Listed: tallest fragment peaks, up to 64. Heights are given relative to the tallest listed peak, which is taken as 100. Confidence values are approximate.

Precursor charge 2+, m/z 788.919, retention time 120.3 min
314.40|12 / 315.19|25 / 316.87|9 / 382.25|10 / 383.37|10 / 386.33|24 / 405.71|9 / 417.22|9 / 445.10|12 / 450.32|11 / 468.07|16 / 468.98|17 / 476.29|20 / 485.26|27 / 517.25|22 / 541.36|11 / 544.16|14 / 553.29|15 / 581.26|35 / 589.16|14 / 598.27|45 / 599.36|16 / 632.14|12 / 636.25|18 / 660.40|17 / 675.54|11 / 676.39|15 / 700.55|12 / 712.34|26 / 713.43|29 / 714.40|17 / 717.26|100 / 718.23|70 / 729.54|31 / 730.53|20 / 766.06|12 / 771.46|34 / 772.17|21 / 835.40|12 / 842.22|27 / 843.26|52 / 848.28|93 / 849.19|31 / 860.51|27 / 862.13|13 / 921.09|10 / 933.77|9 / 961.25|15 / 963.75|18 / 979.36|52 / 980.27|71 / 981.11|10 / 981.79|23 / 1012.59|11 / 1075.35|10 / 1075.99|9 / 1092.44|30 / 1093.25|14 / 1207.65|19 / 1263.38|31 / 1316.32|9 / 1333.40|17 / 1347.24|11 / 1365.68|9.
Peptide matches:
  VITGNLMMPGFTAPK	99%
Mods: none
Chemical formula: C71H117N17O19S2
Intensity explained: 44%
Backbone bonds with an ion: 7 of 14
Source protein: Xylulose kinase (xylB, P09099)
Species: Escherichia coli
Measured neutral mass: 1575.823 Da
Matched peaks: {"y7": 717.26, "y8": 848.28, "y9": 979.36, "b6": 598.27, "b6-NH3": 581.26, "y8 iso1": 849.19, "y12": 1263.38, "b7": 729.54, "y10": 1092.44, "b5": 485.26, "b8": 860.51, "b8-H2O": 842.22, "b7-NH3": 712.34, "y3": 315.19, "b13": 1333.40, "b5-NH3": 468.07, "b6 iso1": 599.36, "y10 iso1": 1093.25}

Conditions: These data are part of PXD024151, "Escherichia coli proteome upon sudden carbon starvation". The sample analysed here came from Escherichia coli. Conditions of this sample: material: cells. Enzyme: trypsin. Measured on LTQ Orbitrap Elite (CID). Fragment m/z values are accurate only to about 0.5.